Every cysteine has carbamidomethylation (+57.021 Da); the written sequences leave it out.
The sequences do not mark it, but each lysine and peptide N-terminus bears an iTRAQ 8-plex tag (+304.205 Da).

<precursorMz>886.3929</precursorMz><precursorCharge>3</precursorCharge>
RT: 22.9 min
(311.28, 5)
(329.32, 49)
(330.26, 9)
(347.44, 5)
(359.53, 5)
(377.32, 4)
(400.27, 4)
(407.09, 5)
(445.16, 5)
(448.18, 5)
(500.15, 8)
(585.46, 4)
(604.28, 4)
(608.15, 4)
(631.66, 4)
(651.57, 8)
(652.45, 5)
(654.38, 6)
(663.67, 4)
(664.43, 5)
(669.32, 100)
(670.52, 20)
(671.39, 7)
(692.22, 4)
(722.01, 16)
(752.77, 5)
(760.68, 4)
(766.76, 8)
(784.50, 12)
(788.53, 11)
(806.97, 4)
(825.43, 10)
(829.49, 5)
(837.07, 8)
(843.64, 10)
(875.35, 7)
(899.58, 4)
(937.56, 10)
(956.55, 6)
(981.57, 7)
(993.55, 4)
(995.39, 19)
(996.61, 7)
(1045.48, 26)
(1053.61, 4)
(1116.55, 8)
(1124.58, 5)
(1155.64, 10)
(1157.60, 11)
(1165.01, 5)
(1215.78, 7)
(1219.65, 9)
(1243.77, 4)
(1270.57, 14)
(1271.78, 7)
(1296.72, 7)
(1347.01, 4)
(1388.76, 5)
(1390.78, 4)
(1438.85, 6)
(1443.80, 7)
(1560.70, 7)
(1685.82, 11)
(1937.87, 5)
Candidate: SSRFEEDDGDVAM[Oxidation]NDPQDGPR (confidence 0.90)
Modified residues: oxidation on M13 | Formula: C100[13C]7H165N32[15N]O44S | Calculated mass: 2656.1614 Da | Error: -1.7 ppm | Backbone bonds with an ion: 9 of 20 | Measured neutral mass: 2656.157 Da
Ions assigned:
329.32,y3+
669.32,y6+
784.50,y7+
1045.48,y9+
1116.55,y10+
1215.78,y11+
1155.64,b7+
1270.57,b8+
664.43,b9++
722.01,b10++
806.97,b12++
937.56,b14++
995.39,b15++
1165.01,b18++
311.28,y3-H2O+
651.57,y6-H2O+
1124.58,y20-H2O++
670.52,y6+ isotope

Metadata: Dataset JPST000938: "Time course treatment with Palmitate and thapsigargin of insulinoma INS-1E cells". Sample species: Rattus rattus. Experimental condition: material: INS-1E insulinoma cells; strain: INS-1E. The digestion used trypsin. The fragmentation method was CID, and the measurements were made on LTQ Orbitrap Velos. Fragments were measured at unit resolution, so match them within 0.5 m/z.